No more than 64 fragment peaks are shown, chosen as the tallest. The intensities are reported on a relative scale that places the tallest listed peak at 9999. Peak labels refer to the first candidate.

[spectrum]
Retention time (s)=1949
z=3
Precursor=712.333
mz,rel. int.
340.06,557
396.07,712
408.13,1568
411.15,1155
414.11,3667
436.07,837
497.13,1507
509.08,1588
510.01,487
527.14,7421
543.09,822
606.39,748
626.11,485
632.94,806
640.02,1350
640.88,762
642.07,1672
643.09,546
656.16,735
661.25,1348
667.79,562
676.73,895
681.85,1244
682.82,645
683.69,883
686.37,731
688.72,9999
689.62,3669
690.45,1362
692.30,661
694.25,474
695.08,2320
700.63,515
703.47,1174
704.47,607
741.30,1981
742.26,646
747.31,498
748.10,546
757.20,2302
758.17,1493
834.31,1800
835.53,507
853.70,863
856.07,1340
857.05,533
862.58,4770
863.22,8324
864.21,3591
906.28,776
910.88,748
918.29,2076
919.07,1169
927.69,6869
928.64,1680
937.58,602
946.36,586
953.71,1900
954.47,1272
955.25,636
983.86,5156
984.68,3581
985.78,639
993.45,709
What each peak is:
411.15 → b4
543.09 → y5
632.94 → y12++
661.25 → y13++
688.72 → y20+++
741.30 → y14++
747.31 → b15++
757.20 → y7
834.31 → y16++
863.22 → y17++
927.69 → y18++
946.36 → b19++
983.86 → y19++
993.45 → y9
Proposed sequence: APLEGGEC[+57.0215]GAAEHVDVGNQPK, probability 99%
PTMs: carbamidomethylation on C8; Share of listed intensity explained: 38%; Cleavages seen: 13 of 20; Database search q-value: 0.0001; Residues the ladder does not order: G6-E7, A10-E12, H13-V14, G17-Q19, P20-K21

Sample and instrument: Protein digestion was performed with trypsin. The method of fragmentation was CID. Fragments were measured at unit resolution, so match them within 0.5 m/z.